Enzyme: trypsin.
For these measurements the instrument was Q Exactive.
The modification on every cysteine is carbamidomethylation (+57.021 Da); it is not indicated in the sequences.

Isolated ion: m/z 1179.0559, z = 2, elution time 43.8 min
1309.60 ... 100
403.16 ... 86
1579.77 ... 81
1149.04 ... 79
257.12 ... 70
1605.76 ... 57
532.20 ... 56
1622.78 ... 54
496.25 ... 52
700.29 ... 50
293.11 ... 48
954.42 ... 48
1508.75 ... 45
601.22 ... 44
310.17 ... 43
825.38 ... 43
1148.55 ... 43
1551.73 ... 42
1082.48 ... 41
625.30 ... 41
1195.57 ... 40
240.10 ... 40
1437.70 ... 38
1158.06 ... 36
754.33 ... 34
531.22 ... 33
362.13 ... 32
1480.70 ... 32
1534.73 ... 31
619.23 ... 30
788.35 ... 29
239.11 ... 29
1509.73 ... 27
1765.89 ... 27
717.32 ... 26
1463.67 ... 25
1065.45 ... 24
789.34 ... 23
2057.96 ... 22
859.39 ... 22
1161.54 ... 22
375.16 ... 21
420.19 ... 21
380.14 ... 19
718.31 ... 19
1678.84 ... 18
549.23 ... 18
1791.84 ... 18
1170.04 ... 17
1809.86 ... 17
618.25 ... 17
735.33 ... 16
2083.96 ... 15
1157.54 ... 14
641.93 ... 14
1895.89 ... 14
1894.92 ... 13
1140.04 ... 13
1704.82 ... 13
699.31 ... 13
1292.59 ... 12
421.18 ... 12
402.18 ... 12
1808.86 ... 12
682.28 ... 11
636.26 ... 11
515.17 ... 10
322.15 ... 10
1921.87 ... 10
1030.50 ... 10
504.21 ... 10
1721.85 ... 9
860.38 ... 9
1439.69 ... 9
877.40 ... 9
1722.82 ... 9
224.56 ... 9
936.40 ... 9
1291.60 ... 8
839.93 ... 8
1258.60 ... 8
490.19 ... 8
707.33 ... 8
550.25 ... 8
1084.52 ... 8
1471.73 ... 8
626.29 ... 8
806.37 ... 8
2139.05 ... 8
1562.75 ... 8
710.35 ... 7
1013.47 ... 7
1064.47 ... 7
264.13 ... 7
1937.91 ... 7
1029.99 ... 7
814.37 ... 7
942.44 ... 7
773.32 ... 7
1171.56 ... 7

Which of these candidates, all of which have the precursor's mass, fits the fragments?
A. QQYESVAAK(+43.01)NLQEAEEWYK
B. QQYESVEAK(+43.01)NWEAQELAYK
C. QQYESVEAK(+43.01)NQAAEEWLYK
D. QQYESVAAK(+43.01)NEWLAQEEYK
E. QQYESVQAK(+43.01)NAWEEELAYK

Answer: A, QQYESVAAK(+43.01)NLQEAEEWYK. The counts of b and y ions that match are 22 for A, 11 for B, 11 for C, 17 for D and 11 for E.

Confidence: strong, 90%
Peaks accounted for: y(2) +YK (310.17), y(3) +W (496.25), y(4) +E (625.30), y(5) +E (754.33), y(6) +A (825.38), y(7) +E (954.42), y(8) +Q (1082.48), y(9) +L (1195.57), y(10) +N (1309.60), y(11) +K(+43.01) (1480.70), y(12) +A (1551.73), y(13) +A (1622.78), y(14) +V (1721.85), y(15) +S (1808.86), y(16) +E (1937.91), b(2) +QQ (257.12), b(3) +Y (420.19), b(4) +E (549.23), b(5) +S (636.26), b(6) +V (735.33), b(7) +A (806.37), b(8) +A (877.40), y(7)-H2O (936.40), y(8)-H2O (1064.47), y(8)-NH3 (1065.45), y(10)-H2O (1291.60), y(10)-NH3 (1292.59), y(11)-NH3 (1463.67), y(12)-NH3 (1534.73), y(13)-NH3 (1605.76), y(14)-NH3 (1704.82), y(15)-NH3 (1791.84), y(17)-NH3 (2083.96), b(2)-H2O (239.11), b(2)-NH3 (240.10), b(3)-H2O (402.18), b(3)-NH3 (403.16), b(4)-H2O (531.22), b(4)-NH3 (532.20), b(5)-H2O (618.25), b(5)-NH3 (619.23), b(6)-H2O (717.32), b(6)-NH3 (718.31), b(7)-H2O (788.35), b(7)-NH3 (789.34), b(8)-H2O (859.39), b(8)-NH3 (860.38), b(9)-H2O (1030.50), b(11)-NH3 (1258.60), precursor-H2O++ (1170.04), internal YE (293.11), internal YES-H2O (362.13), internal YES (380.14), y(15) isotope (1809.86)